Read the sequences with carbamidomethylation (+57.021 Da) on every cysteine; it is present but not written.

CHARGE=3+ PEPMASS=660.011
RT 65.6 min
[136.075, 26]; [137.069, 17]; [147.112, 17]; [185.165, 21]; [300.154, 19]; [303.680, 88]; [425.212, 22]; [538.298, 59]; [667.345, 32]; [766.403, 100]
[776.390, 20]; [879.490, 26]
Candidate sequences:
* ADIAGDINESLIVELYSR, 90%
Matched intensity: 64%; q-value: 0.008
Ions assigned: y3 +YSR at 425.212, y4 +L at 538.298, y5 +E at 667.345, y6 +V at 766.403, y7 +I at 879.490, b3 +ADI at 300.154, Imm-Y at 136.075

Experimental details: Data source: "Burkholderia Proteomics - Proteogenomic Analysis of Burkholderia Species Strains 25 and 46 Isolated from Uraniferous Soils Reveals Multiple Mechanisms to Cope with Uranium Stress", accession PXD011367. Sample from Burkholderia sp. H5.7(2011). Experimental condition: strain: SRS-46; genome: SAMN08567954; material: cells; treatment: uranyl nitrate; dose: 1000 µM uranium; time: 1 day; medium: 4 M medium with 0.04% yeast extract. Protein cleavage by trypsin. Data acquired on Q Exactive.